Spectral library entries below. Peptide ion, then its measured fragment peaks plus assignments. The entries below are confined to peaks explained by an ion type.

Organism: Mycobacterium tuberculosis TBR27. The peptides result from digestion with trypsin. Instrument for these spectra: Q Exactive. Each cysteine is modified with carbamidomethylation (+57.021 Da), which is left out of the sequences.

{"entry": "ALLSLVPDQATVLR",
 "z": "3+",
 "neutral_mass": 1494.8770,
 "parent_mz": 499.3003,
 "peaks": [[157.133,84,"a2"],[158.092,4,"y1-NH3"],[173.129,36,"int(LS-CO)"],[175.119,41,"y1"],[183.113,5,"int(LS-H2O)"],[185.092,16,"int(PD-CO)"],[185.129,64,"b2"],[185.165,15,"int(LV-CO)"],[201.123,57,"int(LS)"],[213.087,41,"int(PD)"],[213.160,5,"int(LV)"],[254.149,19,"int(ATV-H2O)"],[271.176,13,"y2-NH3"],[272.160,4,"int(ATV)"],[282.181,4,"int(SLV-H2O)"],[288.203,28,"y2"],[296.197,57,"int(LLS-H2O)"],[298.211,10,"b3"],[300.191,11,"int(SLV)"],[314.207,14,"int(LLS)"],[335.205,5,"y6-H2O++"],[341.146,35,"int(PDQ)"],[367.233,39,"b4-H2O"],[385.242,19,"b4"],[387.271,34,"y3"],[412.184,10,"int(PDQA)"],[413.278,10,"int(LSLV)"],[441.242,13,"y8-H2O++"],[441.741,22,"y8-NH3++"],[442.237,6,"y8-NH3++ isotope"],[450.251,41,"y8++"],[480.317,13,"b5-H2O"],[488.319,93,"y4"],[559.356,73,"y5"],[579.388,3,"b6-H2O"],[597.395,5,"b6"],[669.406,13,"y6-H2O"],[670.387,28,"y6-NH3"],[687.415,57,"y6"],[784.432,4,"y7-H2O"],[802.442,42,"y7"],[881.481,17,"y8-H2O"],[899.493,100,"y8"]]}
Match confidence: confident, 99%

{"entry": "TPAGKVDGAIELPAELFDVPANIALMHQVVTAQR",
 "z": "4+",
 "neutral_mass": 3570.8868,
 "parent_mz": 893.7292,
 "peaks": [[120.081,7,"immonium F"],[141.102,15,"int(PA-CO)"],[169.097,35,"int(PA)"],[175.119,8,"y1"],[243.133,10,"int(IE)"],[270.145,8,"b3"],[283.140,17,"int(PAN)"],[298.139,59,"int(PAE)"],[376.186,10,"int(LFD)"],[396.224,8,"int(PANI)"],[411.224,30,"int(ELPA)"],[467.260,7,"int(PANIA)"],[475.259,16,"y4"],[520.273,20,"b11++"],[574.330,12,"y5"],[576.815,8,"b12++"],[580.344,7,"int(PANIAL)"],[669.351,11,"b7"],[673.402,12,"y6"],[725.379,8,"b15++"],[740.905,9,"y13++"],[797.415,16,"b9"],[801.457,20,"y7"],[807.430,13,"y22+++"],[824.950,100,"y15++"],[874.485,26,"y16++"],[874.986,35,"y16++ isotope"],[910.499,14,"b10"],[931.998,25,"y17++"],[938.514,38,"y8"],[1005.536,38,"y18++"],[1039.541,34,"b11"],[1062.070,12,"y19++"],[1062.585,20,"y19++ isotope"],[1069.559,25,"y9"],[1152.626,42,"b12"],[1182.636,20,"y10"],[1210.637,10,"y22++"],[1211.140,23,"y22++ isotope"],[1253.675,30,"y11"],[1349.731,6,"y12-NH3"],[1366.754,7,"y12"],[1648.892,30,"y15"]]}
Match confidence: confident, 99%

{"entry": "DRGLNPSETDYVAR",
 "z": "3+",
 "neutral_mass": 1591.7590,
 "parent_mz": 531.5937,
 "peaks": [[136.076,11,"immonium Y"],[157.097,7,"int(PS-CO)"],[158.092,2,"y1-NH3"],[167.081,9,"int(PS-H2O)"],[175.119,15,"y1"],[185.092,5,"int(PS)"],[189.087,1,"int(SE-CO)"],[217.082,4,"int(SE)"],[229.129,3,"y2-NH3"],[246.156,11,"y2"],[255.108,3,"b2-NH3"],[272.136,3,"b2"],[278.645,3,"b5++"],[312.132,1,"b3-NH3"],[327.171,4,"b6++"],[328.199,1,"y3-NH3"],[329.155,1,"b3"],[345.225,13,"y3"],[361.684,6,"b7-H2O++"],[362.178,4,"b7-NH3++"],[370.687,2,"b7++"],[380.146,3,"int(TDY)"],[414.246,6,"a4"],[441.257,5,"int(RGLN)"],[442.240,14,"b4"],[508.288,45,"y4"],[519.245,4,"y9++"],[528.290,6,"a5"],[539.255,10,"b5-NH3"],[556.284,100,"b5"],[623.313,20,"y5"],[712.375,1,"a7"],[722.361,12,"b7-H2O"],[723.355,7,"b7-H2O isotope"],[724.363,38,"y6"],[740.364,6,"b7"],[835.395,9,"y7-H2O"],[841.410,3,"a8"],[853.405,29,"y7"],[869.410,8,"b8"],[922.418,4,"y8-H2O"],[940.435,8,"y8"]]}
Match confidence: confident, 99%

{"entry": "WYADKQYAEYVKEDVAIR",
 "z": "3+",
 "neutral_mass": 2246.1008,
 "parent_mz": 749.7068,
 "peaks": [[136.076,75,"immonium Y"],[159.092,82,"immonium W"],[175.119,42,"y1"],[235.108,8,"int(YA)"],[244.130,9,"int(DK)"],[322.155,94,"a2"],[350.150,27,"b2"],[359.240,11,"y3"],[364.149,9,"int(YAE)"],[415.740,27,"y7++"],[443.224,10,"int(ADKQ)"],[458.309,72,"y4"],[546.804,10,"y9++"],[573.337,42,"y5"],[702.379,93,"y6"],[728.379,14,"y12++"],[744.031,9,"precursor-NH3+++"],[744.371,16,"precursor-NH3+++ isotope"],[783.899,20,"y13-NH3++"],[830.474,100,"y7"],[856.452,15,"y14++"],[856.958,19,"y14++ isotope"],[913.966,13,"y15++"],[929.544,40,"y8"],[949.485,30,"y16++"],[1031.019,12,"y17++"],[1031.516,18,"y17++ isotope"],[1092.608,31,"y9"],[1138.477,10,"b9-NH3"],[1221.645,20,"y10"],[1222.667,14,"y10 isotope"],[1292.687,23,"y11"],[1455.748,19,"y12"],[1456.751,24,"y12 isotope"]]}
Match confidence: confident, 99%

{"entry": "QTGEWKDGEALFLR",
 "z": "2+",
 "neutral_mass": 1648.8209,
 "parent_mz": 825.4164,
 "peaks": [[120.081,4,"immonium F"],[159.079,3,"int(TG)"],[159.092,35,"immonium W"],[175.119,23,"y1"],[187.071,21,"int(GE)"],[212.102,9,"b2-H2O"],[213.088,4,"b2-NH3"],[230.113,7,"b2"],[288.204,8,"y2"],[398.166,17,"b4-H2O"],[399.155,8,"b4-NH3"],[416.176,6,"b4"],[435.272,11,"y3"],[524.793,8,"y9++"],[548.357,9,"y4"],[585.232,10,"b5-NH3"],[617.836,13,"y10++"],[619.396,20,"y5"],[710.870,3,"y12++"],[761.389,8,"y13++"],[805.458,56,"y7"],[816.415,34,"precursor-H2O++"],[816.911,76,"precursor-NH3++"],[817.409,100,"precursor-NH3++ isotope"],[828.358,6,"b7-NH3"],[829.348,3,"b7-NH3 isotope"],[903.456,3,"y8-NH3"],[920.485,66,"y8"],[1048.582,40,"y9"],[1234.667,20,"y10"],[1235.664,23,"y10 isotope"],[1420.727,8,"y12"],[1421.713,11,"y12 isotope"]]}
Match confidence: confident, 99%